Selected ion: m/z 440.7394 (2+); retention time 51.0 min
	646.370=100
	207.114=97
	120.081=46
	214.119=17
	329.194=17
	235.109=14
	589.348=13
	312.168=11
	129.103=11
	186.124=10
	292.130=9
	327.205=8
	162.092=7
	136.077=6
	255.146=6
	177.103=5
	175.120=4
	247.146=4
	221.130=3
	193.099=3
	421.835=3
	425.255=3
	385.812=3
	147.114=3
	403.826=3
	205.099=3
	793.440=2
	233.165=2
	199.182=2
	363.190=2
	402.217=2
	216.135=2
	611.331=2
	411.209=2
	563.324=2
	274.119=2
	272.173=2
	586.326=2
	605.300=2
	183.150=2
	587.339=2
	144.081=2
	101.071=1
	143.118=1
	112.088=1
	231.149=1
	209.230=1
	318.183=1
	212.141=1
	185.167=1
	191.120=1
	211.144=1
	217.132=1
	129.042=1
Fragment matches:
175.120: y1 +R
272.173: y2 +P
329.194: y3 +G
589.348: y5 +FL
646.370: y6 +G
793.440: y7 +F
235.109: b2 +SF
292.130: b3 +G
255.146: y2-17
312.168: y3-17
425.255: y4-17
274.119: b3-18
207.114: a2
177.103: internal-FG-28
205.099: internal-FG
318.183: internal-GFL
112.088: imm R-17
120.081: imm F
Interpretation: SFGFLGPR
Est. probability: 99%
Could also be: n/a
Matched intensity: 74%
Cleavages seen: 6 of 7
Protein match: Genetic interactor of prohibitin 7, mitochondrial (GEP7, P53171)
Precursor neutral mass: 879.464 Da
Order taken from the database: F4-L5

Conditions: The sample was prepared from Saccharomyces cerevisiae. The study screens AMPylated (and phosphorylated) proteins in yeast mitochondria from wild-type cells and cells lacking the SelO-family AMPylase Fmp40. Percoll-purified mitochondria from both strains were analysed label-free, alongside Trx3-myc pull-downs from both backgrounds. A role for Atp16 serine 29 modification in ATP synthase coupling was then tested with point mutants. Sample details: material: mitochondria; genotype: wild type; method: Orbitrap Exploris 480, DDA positive mode. Cleaved with trypsin. Dissociation method: HCD.